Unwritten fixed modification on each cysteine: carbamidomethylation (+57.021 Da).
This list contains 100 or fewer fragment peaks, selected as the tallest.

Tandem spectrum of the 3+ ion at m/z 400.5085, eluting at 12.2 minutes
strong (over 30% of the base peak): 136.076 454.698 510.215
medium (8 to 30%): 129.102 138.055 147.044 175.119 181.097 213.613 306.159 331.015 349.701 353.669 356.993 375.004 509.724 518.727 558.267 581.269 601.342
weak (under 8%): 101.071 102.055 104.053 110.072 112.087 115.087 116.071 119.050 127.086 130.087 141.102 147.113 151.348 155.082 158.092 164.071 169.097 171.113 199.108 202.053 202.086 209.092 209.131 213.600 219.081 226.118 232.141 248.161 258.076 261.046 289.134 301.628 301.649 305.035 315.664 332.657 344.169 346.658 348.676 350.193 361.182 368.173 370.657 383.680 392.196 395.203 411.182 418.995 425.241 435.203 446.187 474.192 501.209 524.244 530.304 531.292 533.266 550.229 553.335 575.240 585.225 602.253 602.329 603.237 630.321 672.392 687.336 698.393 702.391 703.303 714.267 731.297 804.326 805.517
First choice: YQSDRDEMR
Probability: 0.99
Monoisotopic mass: 1198.5037 Da
Explained intensity: 45%
Bonds covered: 8 of 8
Precursor neutral mass: 1198.504 Da
Stretches of unproven order: none
Labelled peaks: {"175.119": "y1", "306.159": "y2", "435.203": "y3", "550.229": "y4", "353.669": "y5^2", "411.182": "y6^2", "454.698": "y7^2", "518.727": "y8^2", "158.092": "y1-17", "289.134": "y2-17", "804.326": "y6-17", "446.187": "y7-17^2", "509.724": "y8-18^2", "510.215": "y8-17^2", "474.192": "int(SDRD)", "101.071": "imm Q", "102.055": "imm E", "104.053": "imm M", "112.087": "imm R-17", "136.076": "imm Y"}

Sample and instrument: The sample analysed here came from Xenopus laevis. Recorded for this sample: material: calvaria bone (frontoparietal); time: stage NF60 (metamorphic tadpole). The peptides come from proteins digested with trypsin. Tandem mass spectra were obtained on Q Exactive HF-X by means of HCD fragmentation.